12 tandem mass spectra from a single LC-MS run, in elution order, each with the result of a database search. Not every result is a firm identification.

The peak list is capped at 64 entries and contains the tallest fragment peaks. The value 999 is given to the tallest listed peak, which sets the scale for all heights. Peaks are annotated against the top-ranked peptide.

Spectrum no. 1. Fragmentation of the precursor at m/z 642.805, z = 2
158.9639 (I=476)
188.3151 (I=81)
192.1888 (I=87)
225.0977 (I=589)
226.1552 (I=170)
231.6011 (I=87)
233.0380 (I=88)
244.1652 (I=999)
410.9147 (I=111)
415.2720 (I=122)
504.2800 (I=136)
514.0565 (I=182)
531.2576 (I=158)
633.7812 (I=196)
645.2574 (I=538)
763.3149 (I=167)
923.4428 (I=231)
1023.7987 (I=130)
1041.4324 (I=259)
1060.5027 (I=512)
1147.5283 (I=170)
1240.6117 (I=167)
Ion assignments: 244.1652 y2 +PK, 504.2800 y4 +PY, 923.4428 y9, 1060.5027 y10 +H, 1147.5283 y11 +S, 225.0977 b2 +HS, 1041.4324 b10, 226.1552 y2-H2O, 763.3149 b8-H2O
Peptide call: HSHSGSTSPYPK (90%)
Theoretical neutral mass: 1283.5895 Da
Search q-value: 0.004

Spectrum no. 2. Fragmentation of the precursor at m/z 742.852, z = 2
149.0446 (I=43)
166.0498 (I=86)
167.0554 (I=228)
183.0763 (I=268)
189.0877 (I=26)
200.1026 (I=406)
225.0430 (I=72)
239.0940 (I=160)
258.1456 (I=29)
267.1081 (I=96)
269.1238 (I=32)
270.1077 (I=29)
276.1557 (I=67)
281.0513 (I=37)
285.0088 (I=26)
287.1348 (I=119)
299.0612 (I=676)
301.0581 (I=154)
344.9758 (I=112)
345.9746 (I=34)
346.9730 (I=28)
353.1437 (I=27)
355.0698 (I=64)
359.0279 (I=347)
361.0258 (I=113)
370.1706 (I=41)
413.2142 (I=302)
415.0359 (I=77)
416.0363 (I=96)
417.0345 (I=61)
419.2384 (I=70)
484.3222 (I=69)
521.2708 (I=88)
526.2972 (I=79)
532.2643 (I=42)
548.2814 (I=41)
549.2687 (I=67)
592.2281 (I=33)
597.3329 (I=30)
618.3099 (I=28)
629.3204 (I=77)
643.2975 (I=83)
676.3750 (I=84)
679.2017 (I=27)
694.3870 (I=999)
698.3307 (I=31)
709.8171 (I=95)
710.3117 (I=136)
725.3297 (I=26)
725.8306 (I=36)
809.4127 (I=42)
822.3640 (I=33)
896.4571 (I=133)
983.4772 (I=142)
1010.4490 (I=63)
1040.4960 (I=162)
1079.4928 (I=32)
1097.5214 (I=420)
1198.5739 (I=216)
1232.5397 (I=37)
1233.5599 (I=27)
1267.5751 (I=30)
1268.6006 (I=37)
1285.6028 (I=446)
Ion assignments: 276.1557 y2 +EK, 413.2142 y3 +H, 526.2972 y4 +L, 597.3329 y5 +A, 694.3870 y6 +P, 809.4127 y7 +D, 896.4571 y8 +S, 983.4772 y9 +S, 1040.4960 y10 +G, 1097.5214 y11 +G, 549.2687 y11(2+), 1198.5739 y12 +T, 1285.6028 y13 +S, 643.2975 y13(2+), 200.1026 b2 +AQ, 287.1348 b3 +S, 258.1456 y2-H2O, 676.3750 y6-H2O, 1267.5751 y13-H2O, 698.3307 y14-H2O(2+), 183.0763 b2-NH3, 269.1238 b3-H2O, 270.1077 b3-NH3, 370.1706 b4-H2O, 189.0877 internal ST, 267.1081 internal HE, 419.2384 internal PALH, 548.2814 internal PALHE
Peptide call: AQSTGGSSDPALHEK (99%)
Theoretical neutral mass: 1483.6903 Da
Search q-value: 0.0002

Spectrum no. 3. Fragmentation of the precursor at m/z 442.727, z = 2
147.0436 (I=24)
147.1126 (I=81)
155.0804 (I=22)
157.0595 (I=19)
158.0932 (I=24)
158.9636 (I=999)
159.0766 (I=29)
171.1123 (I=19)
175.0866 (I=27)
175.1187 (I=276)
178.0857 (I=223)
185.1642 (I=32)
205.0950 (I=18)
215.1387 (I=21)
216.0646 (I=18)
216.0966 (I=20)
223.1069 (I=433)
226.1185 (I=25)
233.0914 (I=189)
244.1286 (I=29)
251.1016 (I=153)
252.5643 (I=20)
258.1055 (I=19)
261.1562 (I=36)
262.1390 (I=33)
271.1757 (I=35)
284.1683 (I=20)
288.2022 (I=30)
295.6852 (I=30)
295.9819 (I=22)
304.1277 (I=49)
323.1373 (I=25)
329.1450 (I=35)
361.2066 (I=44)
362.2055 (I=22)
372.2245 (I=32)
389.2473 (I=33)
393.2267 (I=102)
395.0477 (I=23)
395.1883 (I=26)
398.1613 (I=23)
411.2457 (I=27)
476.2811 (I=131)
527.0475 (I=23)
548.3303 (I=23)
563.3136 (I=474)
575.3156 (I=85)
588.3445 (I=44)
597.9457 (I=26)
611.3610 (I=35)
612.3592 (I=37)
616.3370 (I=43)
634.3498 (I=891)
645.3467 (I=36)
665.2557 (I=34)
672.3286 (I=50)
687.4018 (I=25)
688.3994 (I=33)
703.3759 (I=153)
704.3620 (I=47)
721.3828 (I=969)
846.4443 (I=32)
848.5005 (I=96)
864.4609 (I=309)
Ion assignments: 175.1187 y1 +R, 288.2022 y2 +L, 389.2473 y3 +T, 476.2811 y4 +S, 563.3136 y5 +S, 634.3498 y6 +A, 721.3828 y7 +S, 251.1016 b2 +YS, 158.0932 y1-NH3, 271.1757 y2-NH3, 372.2245 y3-NH3, 616.3370 y6-H2O, 703.3759 y7-H2O, 704.3620 y7-NH3, 233.0914 b2-H2O, 304.1277 b3-H2O, 223.1069 a2, 159.0766 internal SA, 215.1387 internal TL
Peptide call: YSASSTLR (99%)
Theoretical neutral mass: 883.4399 Da
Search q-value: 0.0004

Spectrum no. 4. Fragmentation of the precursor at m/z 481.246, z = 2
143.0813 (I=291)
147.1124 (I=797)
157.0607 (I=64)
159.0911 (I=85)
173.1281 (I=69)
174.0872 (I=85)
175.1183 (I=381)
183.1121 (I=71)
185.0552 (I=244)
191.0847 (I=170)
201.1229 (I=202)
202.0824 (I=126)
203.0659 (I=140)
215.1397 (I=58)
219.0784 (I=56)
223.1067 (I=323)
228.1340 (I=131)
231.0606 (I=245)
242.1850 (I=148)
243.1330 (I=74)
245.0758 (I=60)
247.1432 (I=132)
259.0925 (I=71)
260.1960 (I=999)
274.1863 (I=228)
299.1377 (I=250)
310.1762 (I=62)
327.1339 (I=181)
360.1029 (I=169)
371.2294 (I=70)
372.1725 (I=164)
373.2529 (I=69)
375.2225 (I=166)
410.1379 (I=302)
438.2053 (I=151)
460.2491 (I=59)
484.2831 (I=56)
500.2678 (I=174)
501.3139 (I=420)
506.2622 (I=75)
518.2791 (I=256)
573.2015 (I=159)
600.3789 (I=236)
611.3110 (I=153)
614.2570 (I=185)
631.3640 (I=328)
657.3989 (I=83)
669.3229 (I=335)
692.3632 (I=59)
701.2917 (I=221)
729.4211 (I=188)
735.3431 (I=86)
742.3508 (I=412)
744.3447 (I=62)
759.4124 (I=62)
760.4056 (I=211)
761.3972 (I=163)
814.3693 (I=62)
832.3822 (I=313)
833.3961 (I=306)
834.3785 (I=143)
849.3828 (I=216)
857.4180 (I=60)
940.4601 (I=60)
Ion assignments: 147.1124 y1 +K, 260.1960 y2 +L, 518.2791 y4 +EE, 631.3640 y5 +I, 760.4056 y6 +E, 202.0824 b2 +NS, 242.1850 y2-H2O, 371.2294 y3-H2O, 500.2678 y4-H2O, 185.0552 b2-NH3, 174.0872 a2, 372.1725 internal EIE
Peptide call: NSEIEELK (98%)
Theoretical neutral mass: 960.4764 Da
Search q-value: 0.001

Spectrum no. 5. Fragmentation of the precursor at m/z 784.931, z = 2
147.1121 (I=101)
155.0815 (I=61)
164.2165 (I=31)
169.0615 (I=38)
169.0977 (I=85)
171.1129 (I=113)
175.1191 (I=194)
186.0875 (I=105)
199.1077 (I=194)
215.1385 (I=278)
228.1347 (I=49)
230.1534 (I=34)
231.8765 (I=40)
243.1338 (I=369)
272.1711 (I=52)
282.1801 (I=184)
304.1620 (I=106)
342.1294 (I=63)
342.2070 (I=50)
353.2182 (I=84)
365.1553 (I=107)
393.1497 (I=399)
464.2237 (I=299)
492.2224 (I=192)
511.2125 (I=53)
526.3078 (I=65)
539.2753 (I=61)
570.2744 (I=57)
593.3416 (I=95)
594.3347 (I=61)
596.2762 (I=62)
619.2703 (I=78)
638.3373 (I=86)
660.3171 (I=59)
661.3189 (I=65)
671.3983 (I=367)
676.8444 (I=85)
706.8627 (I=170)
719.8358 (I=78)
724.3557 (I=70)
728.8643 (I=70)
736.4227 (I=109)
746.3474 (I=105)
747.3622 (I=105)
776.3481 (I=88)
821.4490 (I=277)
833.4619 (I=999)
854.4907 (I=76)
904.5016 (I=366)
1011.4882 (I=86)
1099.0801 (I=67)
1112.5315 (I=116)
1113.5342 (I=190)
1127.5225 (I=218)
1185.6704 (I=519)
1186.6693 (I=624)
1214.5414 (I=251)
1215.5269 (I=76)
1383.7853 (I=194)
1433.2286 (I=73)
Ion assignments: 175.1191 y1 +R, 736.4227 y8, 904.5016 y10 +AP, 1185.6704 y13 +PAL, 593.3416 y13(2+), 1383.7853 y15 +PT, 186.0875 b2 +GQ, 833.4619 b9, 169.0615 b2-NH3, 282.1801 internal PAL, 353.2182 internal PALA, 1186.6693 y13 iso1
Peptide call: GQPTPALAPGPAPAPAR (90%)
Theoretical neutral mass: 1567.8471 Da
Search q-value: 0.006

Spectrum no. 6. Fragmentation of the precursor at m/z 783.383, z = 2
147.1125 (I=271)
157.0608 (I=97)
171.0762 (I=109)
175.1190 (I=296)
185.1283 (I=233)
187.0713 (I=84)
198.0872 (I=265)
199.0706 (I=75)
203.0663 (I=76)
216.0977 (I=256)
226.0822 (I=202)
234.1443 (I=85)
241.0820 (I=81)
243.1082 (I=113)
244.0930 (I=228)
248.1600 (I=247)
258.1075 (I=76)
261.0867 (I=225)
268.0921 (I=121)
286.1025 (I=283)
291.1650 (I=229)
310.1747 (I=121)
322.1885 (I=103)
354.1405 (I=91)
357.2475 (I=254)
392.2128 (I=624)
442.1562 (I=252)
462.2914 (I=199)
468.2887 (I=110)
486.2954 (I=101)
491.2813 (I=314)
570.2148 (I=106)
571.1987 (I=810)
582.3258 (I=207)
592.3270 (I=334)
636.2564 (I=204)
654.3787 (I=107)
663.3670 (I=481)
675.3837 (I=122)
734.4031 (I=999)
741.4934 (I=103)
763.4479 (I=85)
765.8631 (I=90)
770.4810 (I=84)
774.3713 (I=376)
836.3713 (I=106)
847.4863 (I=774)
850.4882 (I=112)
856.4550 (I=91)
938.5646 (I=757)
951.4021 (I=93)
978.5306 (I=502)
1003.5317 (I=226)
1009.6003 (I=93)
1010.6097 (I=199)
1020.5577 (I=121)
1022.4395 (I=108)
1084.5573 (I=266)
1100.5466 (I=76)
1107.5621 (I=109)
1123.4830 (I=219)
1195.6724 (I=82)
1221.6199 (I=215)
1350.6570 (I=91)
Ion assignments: 147.1125 y1 +K, 234.1443 y2 +S, 291.1650 y3 +G, 392.2128 y4 +T, 491.2813 y5 +V, 592.3270 y6 +T, 663.3670 y7 +A, 734.4031 y8 +A, 847.4863 y9 +L, 978.5306 y10 +M, 1107.5621 y11 +E, 1221.6199 y12 +N, 1350.6570 y13 +E, 216.0977 b2 +QS, 198.0872 b2-H2O, 199.0706 b2-NH3, 442.1562 b4-NH3, 570.2148 b5-H2O, 571.1987 b5-NH3, 774.3713 prec-H2O(2+), 185.1283 internal LA, 226.0822 internal EN-H2O, 244.0930 internal EN
Peptide call: QSENEMLAATVTGSK (90%)
Theoretical neutral mass: 1564.7403 Da
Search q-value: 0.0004

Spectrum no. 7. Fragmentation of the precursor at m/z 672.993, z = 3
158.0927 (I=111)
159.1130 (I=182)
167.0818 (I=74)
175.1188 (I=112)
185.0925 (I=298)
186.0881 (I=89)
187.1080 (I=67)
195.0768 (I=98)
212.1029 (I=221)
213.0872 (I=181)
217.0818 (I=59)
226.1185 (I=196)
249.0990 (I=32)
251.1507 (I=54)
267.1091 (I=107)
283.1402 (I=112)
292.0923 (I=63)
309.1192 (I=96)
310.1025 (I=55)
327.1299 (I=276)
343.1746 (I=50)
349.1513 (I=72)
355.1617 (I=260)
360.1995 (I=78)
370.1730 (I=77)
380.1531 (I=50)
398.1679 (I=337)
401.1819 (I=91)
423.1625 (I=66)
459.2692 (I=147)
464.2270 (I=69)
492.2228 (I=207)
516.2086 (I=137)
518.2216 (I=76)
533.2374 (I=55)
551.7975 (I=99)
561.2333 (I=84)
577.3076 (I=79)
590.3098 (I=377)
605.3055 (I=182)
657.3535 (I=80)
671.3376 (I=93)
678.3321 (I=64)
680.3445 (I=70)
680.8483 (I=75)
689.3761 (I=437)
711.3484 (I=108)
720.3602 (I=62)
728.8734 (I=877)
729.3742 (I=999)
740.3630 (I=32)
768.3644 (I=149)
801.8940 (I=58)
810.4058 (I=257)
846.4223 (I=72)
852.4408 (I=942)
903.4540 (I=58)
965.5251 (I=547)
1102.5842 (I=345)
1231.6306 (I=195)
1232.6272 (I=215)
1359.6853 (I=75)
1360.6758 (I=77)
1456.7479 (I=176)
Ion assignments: 175.1188 y1 +R, 360.1995 y3 +NA, 459.2692 y4 +V, 590.3098 y5 +M, 689.3761 y6 +V, 852.4408 y7 +Y, 965.5251 y8 +L, 1102.5842 y9 +H, 551.7975 y9(2+), 1231.6306 y10 +E, 1359.6853 y11 +Q, 680.3445 y11(2+), 1456.7479 y12 +P, 728.8734 y12(2+), 810.4058 y13(2+) +Y, 213.0872 b2 +DP, 327.1299 b3 +N, 398.1679 b4 +A, 561.2333 b5 +Y, 158.0927 y1-NH3, 343.1746 y3-NH3, 671.3376 y11-H2O(2+), 720.3602 y12-NH3(2+), 801.8940 y13-NH3(2+), 195.0768 b2-H2O, 309.1192 b3-H2O, 310.1025 b3-NH3, 380.1531 b4-H2O, 185.0925 a2, 370.1730 a4, 533.2374 a5, 186.0881 internal NA, 212.1029 internal PN, 226.1185 internal PQ, 249.0990 internal EH-H2O, 251.1507 internal HL, 267.1091 internal EH, 283.1402 internal PNA, 349.1513 internal NAY, 355.1617 internal PQE, 492.2228 internal PQEH, 518.2216 internal YPQE, 605.3055 internal PQEHL, 768.3644 internal PQEHLY, 680.8483 y11(2+) iso1, 729.3742 y12(2+) iso1, 1232.6272 y10 iso1
Peptide call: DPNAYPQEHLYVMVNAR (99%)
Theoretical neutral mass: 2015.9523 Da
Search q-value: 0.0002

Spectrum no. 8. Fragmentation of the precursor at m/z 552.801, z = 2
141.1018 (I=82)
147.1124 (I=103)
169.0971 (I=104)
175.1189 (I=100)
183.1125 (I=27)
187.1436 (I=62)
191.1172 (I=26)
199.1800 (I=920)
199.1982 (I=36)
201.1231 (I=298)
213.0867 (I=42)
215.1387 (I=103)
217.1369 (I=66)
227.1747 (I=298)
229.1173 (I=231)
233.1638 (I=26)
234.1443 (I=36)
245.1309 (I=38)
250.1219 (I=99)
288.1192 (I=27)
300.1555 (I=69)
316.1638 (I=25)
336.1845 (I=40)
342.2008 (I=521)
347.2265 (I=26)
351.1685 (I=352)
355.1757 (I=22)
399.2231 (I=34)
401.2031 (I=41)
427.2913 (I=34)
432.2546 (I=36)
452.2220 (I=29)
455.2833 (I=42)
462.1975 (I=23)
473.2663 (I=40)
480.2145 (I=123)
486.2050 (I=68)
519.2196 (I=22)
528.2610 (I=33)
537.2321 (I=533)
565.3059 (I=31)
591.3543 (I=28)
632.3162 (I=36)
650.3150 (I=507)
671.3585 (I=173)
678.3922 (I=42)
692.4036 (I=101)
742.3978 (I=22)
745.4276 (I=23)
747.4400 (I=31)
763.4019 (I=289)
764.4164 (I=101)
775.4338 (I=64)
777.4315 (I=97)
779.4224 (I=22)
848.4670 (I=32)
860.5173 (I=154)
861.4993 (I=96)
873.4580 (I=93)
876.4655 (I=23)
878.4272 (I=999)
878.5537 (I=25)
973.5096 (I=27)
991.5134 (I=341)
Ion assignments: 147.1124 y1 +K, 250.1219 y2 +C, 351.1685 y3 +T, 480.2145 y4 +E, 537.2321 y5 +G, 650.3150 y6 +L, 763.4019 y7 +I, 878.4272 y8 +D, 991.5134 y9 +L, 227.1747 b2 +IL, 342.2008 b3 +D, 455.2833 b4 +I, 462.1975 y4-H2O, 519.2196 y5-H2O, 973.5096 y9-H2O, 199.1800 a2, 427.2913 a4, 201.1231 internal LD-CO, 229.1173 internal LD, 288.1192 internal GET, 300.1555 internal LGE, 399.2231 internal DILG, 401.2031 internal LGET
Peptide call: ILDILGETCK (99%)
Theoretical neutral mass: 1103.5896 Da
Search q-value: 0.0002

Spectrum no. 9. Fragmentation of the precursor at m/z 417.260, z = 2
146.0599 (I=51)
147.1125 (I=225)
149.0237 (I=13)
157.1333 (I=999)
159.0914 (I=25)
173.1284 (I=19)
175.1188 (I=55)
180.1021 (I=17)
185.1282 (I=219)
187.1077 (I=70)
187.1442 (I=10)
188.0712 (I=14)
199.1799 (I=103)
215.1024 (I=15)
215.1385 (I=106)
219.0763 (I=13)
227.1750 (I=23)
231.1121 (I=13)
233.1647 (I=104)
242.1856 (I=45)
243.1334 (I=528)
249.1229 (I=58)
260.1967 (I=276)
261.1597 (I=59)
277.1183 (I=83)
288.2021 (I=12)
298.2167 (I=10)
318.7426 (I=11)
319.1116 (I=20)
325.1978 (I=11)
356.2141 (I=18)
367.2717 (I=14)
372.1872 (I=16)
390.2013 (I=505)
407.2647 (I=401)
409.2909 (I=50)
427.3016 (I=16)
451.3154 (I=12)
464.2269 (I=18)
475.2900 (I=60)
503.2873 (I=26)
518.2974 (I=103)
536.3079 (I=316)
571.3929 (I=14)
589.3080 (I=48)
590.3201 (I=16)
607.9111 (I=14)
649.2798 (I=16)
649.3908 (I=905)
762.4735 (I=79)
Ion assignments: 147.1125 y1 +K, 536.3079 y4 +LFE, 649.3908 y5 +L, 325.1978 y5(2+), 762.4735 y6 +I, 185.1282 b2 +AI, 518.2974 y4-H2O, 157.1333 a2, 199.1799 internal IL-CO, 227.1750 internal IL, 233.1647 internal LF-CO, 249.1229 internal FE-CO, 261.1597 internal LF, 277.1183 internal FE, 390.2013 internal LFE, 503.2873 internal LLFE
Peptide call: AILLFEK (70%); ALLLFEK (5%); ALIIFEK (5%)
The I/L forms fit the peaks equally well.

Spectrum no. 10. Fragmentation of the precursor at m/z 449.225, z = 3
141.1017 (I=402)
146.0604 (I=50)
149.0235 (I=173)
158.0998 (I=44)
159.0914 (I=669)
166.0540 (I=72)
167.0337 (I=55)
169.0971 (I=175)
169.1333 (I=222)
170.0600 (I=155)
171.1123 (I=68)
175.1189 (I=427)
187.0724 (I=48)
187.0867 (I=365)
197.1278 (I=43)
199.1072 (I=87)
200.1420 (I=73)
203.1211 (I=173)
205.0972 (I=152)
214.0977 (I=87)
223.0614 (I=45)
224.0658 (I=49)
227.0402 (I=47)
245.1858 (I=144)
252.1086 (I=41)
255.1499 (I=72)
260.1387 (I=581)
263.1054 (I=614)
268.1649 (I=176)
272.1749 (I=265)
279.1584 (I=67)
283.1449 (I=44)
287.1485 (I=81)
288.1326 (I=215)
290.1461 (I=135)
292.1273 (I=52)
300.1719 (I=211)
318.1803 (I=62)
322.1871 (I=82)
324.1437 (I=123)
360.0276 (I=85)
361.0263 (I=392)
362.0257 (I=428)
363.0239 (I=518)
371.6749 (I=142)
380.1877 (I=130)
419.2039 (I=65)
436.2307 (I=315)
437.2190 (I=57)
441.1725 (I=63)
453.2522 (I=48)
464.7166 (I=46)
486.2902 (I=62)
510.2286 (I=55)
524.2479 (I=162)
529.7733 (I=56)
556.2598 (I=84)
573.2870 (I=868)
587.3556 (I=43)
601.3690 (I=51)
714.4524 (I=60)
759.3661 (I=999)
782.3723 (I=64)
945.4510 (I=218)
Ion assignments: 175.1189 y1 +R, 322.1871 y2 +F, 436.2307 y3 +N, 573.2870 y4 +H, 287.1485 y4(2+), 759.3661 y5 +W, 380.1877 y5(2+), 945.4510 y6 +W, 529.7733 y7(2+) +L, 288.1326 b2 +TW, 419.2039 y3-NH3, 556.2598 y4-NH3, 371.6749 y5-NH3(2+), 464.7166 y6-NH3(2+), 260.1387 a2, 252.1086 internal HN, 272.1749 internal WL-CO, 300.1719 internal WL, 324.1437 internal WH, 159.0914 imm W
Peptide call: TWLWWHNFR (99%)
Theoretical neutral mass: 1344.6516 Da
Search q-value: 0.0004

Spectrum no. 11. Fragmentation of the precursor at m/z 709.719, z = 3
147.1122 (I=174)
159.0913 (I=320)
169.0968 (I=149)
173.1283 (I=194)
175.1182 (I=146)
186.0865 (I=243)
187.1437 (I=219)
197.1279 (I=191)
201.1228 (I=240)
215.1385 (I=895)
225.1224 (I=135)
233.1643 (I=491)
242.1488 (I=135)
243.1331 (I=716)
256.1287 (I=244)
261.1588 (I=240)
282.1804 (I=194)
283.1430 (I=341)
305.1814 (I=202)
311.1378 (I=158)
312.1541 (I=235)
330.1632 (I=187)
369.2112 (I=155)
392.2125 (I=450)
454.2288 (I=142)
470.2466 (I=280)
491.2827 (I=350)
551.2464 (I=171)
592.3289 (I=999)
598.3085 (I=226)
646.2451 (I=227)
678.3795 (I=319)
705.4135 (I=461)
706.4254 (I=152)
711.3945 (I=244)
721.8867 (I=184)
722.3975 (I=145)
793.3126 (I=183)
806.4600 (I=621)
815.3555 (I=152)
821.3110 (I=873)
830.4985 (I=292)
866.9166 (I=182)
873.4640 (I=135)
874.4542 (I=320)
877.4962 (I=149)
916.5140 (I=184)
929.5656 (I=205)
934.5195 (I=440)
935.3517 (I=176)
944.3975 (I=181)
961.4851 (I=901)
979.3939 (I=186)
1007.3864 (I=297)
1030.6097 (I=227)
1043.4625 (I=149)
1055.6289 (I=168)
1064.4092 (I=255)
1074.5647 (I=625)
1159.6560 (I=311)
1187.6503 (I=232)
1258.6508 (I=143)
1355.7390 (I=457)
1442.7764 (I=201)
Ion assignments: 175.1182 y1 +R, 470.2466 y4 +GHT, 598.3085 y5 +Q, 711.3945 y6 +L, 874.4542 y7 +Y, 961.4851 y8 +S, 1074.5647 y9 +L, 1187.6503 y10 +L, 1355.7390 y12 +PA, 678.3795 y12(2+), 1442.7764 y13 +S, 721.8867 y13(2+), 243.1331 b2 +EL, 225.1224 b2-H2O, 215.1385 a2, 256.1287 internal SPA, 282.1804 internal PAL, 312.1541 internal LES-H2O, 330.1632 internal LES, 369.2112 internal ISPA
Peptide call: ELLESISPALLSYLQGHTR (99%)
Theoretical neutral mass: 2126.1372 Da
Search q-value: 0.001

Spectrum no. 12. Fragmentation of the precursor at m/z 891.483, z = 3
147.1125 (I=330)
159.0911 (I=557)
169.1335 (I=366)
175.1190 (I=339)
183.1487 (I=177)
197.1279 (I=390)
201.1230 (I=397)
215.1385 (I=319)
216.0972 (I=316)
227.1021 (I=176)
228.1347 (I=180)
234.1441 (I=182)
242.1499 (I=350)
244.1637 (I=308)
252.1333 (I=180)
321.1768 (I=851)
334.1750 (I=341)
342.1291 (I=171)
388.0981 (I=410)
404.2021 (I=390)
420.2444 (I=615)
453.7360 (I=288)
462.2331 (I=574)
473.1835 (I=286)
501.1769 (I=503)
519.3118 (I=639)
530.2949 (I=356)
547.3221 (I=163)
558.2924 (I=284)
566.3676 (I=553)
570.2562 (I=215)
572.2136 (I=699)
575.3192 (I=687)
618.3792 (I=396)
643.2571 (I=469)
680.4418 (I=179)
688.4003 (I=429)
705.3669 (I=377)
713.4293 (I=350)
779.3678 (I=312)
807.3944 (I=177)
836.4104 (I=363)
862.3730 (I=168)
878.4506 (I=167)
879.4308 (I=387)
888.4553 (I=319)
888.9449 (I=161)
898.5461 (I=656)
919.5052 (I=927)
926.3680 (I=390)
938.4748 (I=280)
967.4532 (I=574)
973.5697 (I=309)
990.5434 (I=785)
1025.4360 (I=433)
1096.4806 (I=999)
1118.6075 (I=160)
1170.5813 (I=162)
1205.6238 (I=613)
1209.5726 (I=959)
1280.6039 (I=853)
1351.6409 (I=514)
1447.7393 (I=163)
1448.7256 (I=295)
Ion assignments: 147.1125 y1 +K, 234.1441 y2 +S, 321.1768 y3 +S, 420.2444 y4 +V, 519.3118 y5 +V, 618.3792 y6 +V, 919.5052 y9 +SDV, 990.5434 y10 +A, 1118.6075 y11 +Q, 1205.6238 y12 +S, 1447.7393 y15 +GGQ, 334.1750 b3 +YGI, 462.2331 b4 +Q, 575.3192 b5 +I, 688.4003 b6 +L, 898.5461 b8 +PL, 879.4308 y18-NH3(2+), 558.2924 b5-NH3, 547.3221 a5
Peptide call: YGIQILPLPVMGGQSQASDVVVVSSK (99%)
Theoretical neutral mass: 2671.4255 Da
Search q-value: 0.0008

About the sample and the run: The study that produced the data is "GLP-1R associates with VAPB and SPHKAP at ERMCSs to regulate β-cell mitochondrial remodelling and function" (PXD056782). Sample source (organism): Rattus norvegicus. The study asks how the activated GLP-1 receptor in pancreatic beta cells links to mitochondrial remodelling. Anti-FLAG co-immunoprecipitates from rat INS-1 832/3 cells stably expressing SNAP/FLAG-tagged human GLP-1R were analysed by label-free LC-MS/MS to define receptor interactors under vehicle versus brief agonist stimulation. Sample details: material: beta cell line (insulinoma cells); extract: anti-FLAG co-immunoprecipitate, on-bead tryptic digest. The protease here was trypsin. Spectra were recorded on Q Exactive using HCD fragmentation.